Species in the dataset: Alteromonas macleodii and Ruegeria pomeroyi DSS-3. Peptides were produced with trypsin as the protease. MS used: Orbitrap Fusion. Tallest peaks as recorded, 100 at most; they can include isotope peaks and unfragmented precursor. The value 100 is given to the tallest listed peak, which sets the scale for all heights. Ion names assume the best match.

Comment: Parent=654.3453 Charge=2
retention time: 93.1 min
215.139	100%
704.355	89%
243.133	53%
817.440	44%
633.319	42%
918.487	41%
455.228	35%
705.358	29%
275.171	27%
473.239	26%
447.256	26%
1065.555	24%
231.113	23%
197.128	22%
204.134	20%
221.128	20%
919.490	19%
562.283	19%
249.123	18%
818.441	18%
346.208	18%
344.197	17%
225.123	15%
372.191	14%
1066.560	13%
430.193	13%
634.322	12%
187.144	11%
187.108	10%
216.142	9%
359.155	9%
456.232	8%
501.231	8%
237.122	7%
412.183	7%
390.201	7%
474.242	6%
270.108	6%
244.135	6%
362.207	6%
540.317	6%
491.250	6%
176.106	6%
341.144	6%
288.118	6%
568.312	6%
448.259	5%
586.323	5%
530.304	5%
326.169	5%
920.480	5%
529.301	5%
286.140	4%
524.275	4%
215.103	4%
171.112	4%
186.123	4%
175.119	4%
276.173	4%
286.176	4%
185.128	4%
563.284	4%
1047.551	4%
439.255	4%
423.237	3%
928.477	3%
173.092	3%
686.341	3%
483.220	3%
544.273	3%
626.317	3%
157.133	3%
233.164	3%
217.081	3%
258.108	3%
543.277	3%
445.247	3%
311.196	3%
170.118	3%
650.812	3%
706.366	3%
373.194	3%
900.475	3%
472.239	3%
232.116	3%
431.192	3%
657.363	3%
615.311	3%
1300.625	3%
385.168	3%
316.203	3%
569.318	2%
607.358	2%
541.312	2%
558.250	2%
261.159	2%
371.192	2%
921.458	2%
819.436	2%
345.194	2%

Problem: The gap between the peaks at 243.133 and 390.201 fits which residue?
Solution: A gap of 147.068 fits phenylalanine (F), residue mass 147.068.

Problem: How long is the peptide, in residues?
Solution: A total of 13 residues.

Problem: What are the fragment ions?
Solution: {"204.134": "y2 +GK", "275.171": "y3 +A", "346.208": "y4 +A", "447.256": "y5 +T", "562.283": "y6 +D", "633.319": "y7 +A", "704.355": "y8 +A", "817.440": "y9 +L", "918.487": "y10 +T", "1065.555": "y11 +F", "243.133": "b2 +EL", "390.201": "b3 +F", "491.250": "b4 +T", "186.123": "y2-H2O", "187.108": "y2-NH3", "544.273": "y6-H2O", "615.311": "y7-H2O", "686.341": "y8-H2O", "900.475": "y10-H2O", "1047.551": "y11-H2O", "524.275": "y11-H2O^2", "225.123": "b2-H2O", "372.191": "b3-H2O", "473.239": "b4-H2O", "586.323": "b5-H2O", "657.363": "b6-H2O", "215.139": "a2", "362.207": "a3", "157.133": "internal LA-CO", "173.092": "internal TA", "185.128": "internal LA", "217.081": "internal DT", "221.128": "internal FT-CO", "231.113": "internal FT-H2O", "233.164": "internal LF-CO", "249.123": "internal FT", "258.108": "internal AAD", "261.159": "internal LF", "270.108": "internal ADT-H2O", "286.176": "internal TLA", "288.118": "internal ADT", "359.155": "internal AADT", "371.192": "internal LAAD", "216.142": "a2 iso1", "232.116": "internal FT-H2O iso1", "244.135": "b2 iso1", "276.173": "y3 iso1", "373.194": "b3-H2O iso1", "448.259": "y5 iso1", "474.242": "b4-H2O iso1", "563.284": "y6 iso1", "634.322": "y7 iso1", "705.358": "y8 iso1", "706.366": "y8 iso2", "818.441": "y9 iso1", "919.490": "y10 iso1", "1066.560": "y11 iso1"}

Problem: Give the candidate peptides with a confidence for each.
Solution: ELFTLAADTAAGK
Probability: 99%

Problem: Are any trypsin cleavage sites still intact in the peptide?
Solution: No.

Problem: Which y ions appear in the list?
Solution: y2, y3, y4, y5, y6, y7, y8, y9, y10 and y11.

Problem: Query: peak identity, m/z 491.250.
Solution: m/z 491.250: b4, the first 4 residues (ELFT), charge 1+.